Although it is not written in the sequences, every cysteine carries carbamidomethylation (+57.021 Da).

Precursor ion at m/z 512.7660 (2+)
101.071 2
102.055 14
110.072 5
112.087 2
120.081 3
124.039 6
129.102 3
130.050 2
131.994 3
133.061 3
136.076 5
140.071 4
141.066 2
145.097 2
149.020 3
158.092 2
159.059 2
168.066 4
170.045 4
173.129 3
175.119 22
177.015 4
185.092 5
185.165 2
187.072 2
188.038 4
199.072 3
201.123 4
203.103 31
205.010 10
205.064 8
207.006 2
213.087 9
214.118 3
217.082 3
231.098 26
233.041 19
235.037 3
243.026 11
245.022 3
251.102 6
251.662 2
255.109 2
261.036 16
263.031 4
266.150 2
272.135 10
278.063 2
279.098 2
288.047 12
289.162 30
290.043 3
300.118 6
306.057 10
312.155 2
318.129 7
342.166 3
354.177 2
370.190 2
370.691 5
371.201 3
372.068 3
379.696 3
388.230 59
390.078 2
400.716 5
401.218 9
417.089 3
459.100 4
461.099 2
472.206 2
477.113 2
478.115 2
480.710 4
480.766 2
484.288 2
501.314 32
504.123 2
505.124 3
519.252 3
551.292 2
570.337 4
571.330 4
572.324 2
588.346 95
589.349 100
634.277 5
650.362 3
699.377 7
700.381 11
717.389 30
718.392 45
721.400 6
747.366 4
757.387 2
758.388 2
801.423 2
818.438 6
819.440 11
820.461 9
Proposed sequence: GM[Oxidation]VAVNYVR
Conf.: 90%
Error: +0.3 ppm
Matched intensity: 7%
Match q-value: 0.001
Observed mass: 1023.517 Da
Stretches of unproven order: G1-M2, N6-V8
Peak assignments:
- immonium R-17, 112.087
- immonium Y, 136.076
- b2-64, 141.066
- y1-17, 158.092
- y1, 175.119
- b2, 205.064
- prec-64^2, 480.766
- y4, 551.292
- y5, 650.362
- y6, 721.400
- y7, 820.461

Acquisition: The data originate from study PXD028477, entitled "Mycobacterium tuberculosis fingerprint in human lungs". Species in the dataset: Homo sapiens and Mycobacterium tuberculosis H37Rv. Sample details: material: exhaled breath condensate; extract: total protein, trypsin digest. Protein digestion was performed with trypsin. Data acquired on Q Exactive HF-X.